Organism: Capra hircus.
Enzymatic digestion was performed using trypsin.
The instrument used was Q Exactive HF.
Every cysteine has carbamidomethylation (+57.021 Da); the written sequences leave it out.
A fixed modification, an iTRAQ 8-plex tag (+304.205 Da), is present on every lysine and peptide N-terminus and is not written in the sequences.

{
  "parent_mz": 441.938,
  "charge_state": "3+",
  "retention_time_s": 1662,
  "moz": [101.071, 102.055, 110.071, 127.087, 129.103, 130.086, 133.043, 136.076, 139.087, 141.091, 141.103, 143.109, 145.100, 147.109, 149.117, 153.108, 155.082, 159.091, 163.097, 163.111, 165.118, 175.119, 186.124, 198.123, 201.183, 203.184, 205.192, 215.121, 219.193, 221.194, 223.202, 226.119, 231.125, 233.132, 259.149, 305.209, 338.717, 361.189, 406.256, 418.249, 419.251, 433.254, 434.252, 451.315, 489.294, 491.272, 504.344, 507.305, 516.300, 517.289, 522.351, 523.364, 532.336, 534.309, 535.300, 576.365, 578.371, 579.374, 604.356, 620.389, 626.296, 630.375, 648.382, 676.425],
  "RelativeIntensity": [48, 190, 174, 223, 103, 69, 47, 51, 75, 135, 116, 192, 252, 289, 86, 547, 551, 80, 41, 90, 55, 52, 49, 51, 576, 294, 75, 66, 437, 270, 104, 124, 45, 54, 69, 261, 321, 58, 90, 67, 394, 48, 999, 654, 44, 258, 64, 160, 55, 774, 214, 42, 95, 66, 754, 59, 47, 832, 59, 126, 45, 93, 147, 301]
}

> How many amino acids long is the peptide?
7 residues.

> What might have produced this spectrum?
  ETLPGAK (almost certain, 99%)

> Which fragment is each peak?
y1 (451.315), y2 (522.351), y3 (579.374), y4 (676.425), y4²⁺ (338.717), b1 (434.252), b2 (535.300), b3 (648.382), y2-H2O (504.344), b2-H2O (517.289), b3-H2O (630.375), a1 (406.256), a2 (507.305), a3 (620.389), PG-CO internal (127.087), PG internal (155.082), PGA internal (226.119), imm E (102.055), cleaved tag (305.209)

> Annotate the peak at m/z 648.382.
What appears at m/z 648.382 is b3, namely the first 3 residues (ETL), charge 1+.

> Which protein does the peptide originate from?
Methionine synthase (MTR, A0A452DLF5), residues 566 to 572; number of other genes with the same peptide: 2.

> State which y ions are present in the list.
y1, y2, y3 and y4.